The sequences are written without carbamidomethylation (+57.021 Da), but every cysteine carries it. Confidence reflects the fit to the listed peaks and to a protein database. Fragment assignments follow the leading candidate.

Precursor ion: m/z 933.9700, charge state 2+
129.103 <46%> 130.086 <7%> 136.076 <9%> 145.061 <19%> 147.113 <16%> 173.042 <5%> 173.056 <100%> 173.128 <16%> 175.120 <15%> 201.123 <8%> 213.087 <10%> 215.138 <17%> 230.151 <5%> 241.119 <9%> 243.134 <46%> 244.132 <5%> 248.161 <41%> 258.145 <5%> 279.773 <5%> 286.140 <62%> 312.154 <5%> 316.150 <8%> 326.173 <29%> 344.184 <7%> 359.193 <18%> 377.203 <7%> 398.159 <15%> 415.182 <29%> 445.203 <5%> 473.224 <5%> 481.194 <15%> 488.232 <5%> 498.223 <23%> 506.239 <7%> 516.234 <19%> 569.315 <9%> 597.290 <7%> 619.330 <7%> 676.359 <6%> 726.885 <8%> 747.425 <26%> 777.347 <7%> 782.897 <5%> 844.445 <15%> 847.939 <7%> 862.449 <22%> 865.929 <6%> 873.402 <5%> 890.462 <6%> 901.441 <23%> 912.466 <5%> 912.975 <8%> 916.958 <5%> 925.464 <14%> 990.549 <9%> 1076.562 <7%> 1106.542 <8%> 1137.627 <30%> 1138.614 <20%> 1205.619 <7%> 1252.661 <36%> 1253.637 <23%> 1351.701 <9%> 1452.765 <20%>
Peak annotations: y1 147.113, y2 248.161, y3 377.203, y4 506.239, y5 619.330, y6 747.425, y7 862.449, y8 990.549, y9 1137.627, y9(2+) 569.315, y10 1252.661, y11 1351.701, y11(2+) 676.359, y12 1452.765, y12(2+) 726.885, y14(2+) 847.939, b1 173.056, b2 286.140, b3 415.182, b4 516.234, y1-H2O 129.103, y1-NH3 130.086, y2-H2O 230.151, y3-H2O 359.193, y4-H2O 488.232, y7-H2O 844.445, y13-NH3(2+) 782.897, b4-H2O 498.223, b5-H2O 597.290, a1 145.061, a2 258.145, parent-NH3(2+) 925.464, int(TV-CO) 173.128, int(TV) 201.123, int(LE-CO) 215.138, int(LE) 243.134, int(TVD) 316.150, int(LET-H2O) 326.173, int(LET) 344.184, int(LEET) 473.224
Leading candidate: (carb)-ELETVDFKDKLEETK
Match confidence: 99%
Other contenders: nothing close
Modifications: carbamylation on the N-terminus
Calculated monoisotopic mass: 1865.9258 Da
Mass error: -0.2 ppm
Neutral mass: 1865.925 Da
Order not fixed by the main ion series: none

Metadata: Origin (species): Homo sapiens. Conditions of this sample: material: lung tissue; clinical group: lung squamous cell carcinoma tumor; method: label-free LC-MS/MS, Q Exactive, basic reversed-phase fractionation; fraction: bRPLC fraction 04. Peptides were produced with trypsin as the protease. Fragmentation | HCD.